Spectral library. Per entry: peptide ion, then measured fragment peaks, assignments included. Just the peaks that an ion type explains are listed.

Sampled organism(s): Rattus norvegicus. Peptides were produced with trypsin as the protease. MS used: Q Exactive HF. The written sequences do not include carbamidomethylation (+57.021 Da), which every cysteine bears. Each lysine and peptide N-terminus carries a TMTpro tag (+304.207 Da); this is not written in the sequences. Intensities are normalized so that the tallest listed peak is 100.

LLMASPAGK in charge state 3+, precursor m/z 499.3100
141.102 25.54% (int PA-CO)
157.097 6.63% (int SP-CO)
159.076 1.91% (int AS)
167.081 2.93% (int SP-H2O)
169.097 12.83% (int PA)
185.092 5.06% (int SP)
226.118 2.58% (int PAG)
256.129 2.78% (int ASP)
305.215 18.08% (tag ion)
390.304 13.31% (a1+)
418.298 49.56% (b1+)
451.320 22.60% (y1+)
503.388 5.75% (a2+)
508.341 79.88% (y2+)
531.382 100.00% (b2+)
579.378 76.71% (y3+)
634.427 2.98% (a3+)
662.423 33.98% (b3+)
676.431 65.72% (y4+)
733.460 13.78% (b4+)
763.463 3.51% (y5+)
792.496 2.09% (a5+)
802.482 5.93% (b5-H2O+)
820.492 5.66% (b5+)
Assignment confidence: 99%

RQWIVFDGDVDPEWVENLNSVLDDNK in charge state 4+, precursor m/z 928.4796
120.081 4.93% (Imm-F)
159.092 24.34% (Imm-W)
227.103 4.57% (int PE)
305.214 4.14% (tag ion)
413.185 4.65% (int PEW)
451.320 10.97% (y1+)
565.364 8.76% (y2+)
680.390 9.42% (y3+)
795.417 19.38% (y4+)
888.542 5.97% (b4+)
908.502 24.15% (y5+)
987.606 4.90% (b5+)
1007.570 4.48% (y6+)
1094.602 4.90% (y7+)
1134.675 2.94% (b6+)
1208.645 5.76% (y8+)
1249.702 17.60% (b7+)
1421.751 24.95% (b9+)
1520.819 12.32% (b10+)
1617.833 4.09% (b11-H2O+)
1635.846 100.00% (b11+)
1732.898 4.34% (b12+)
1833.947 7.67% (a13+)
1844.931 2.36% (b13-NH3+)
1861.940 87.30% (b13+)
2020.025 11.54% (a14+)
2048.021 25.73% (b14+)
2147.089 10.24% (b15+)
2248.144 4.16% (a16+)
2276.133 8.09% (b16+)
2390.174 8.40% (b17+)
2503.260 9.86% (b18+)
Assignment confidence: 99%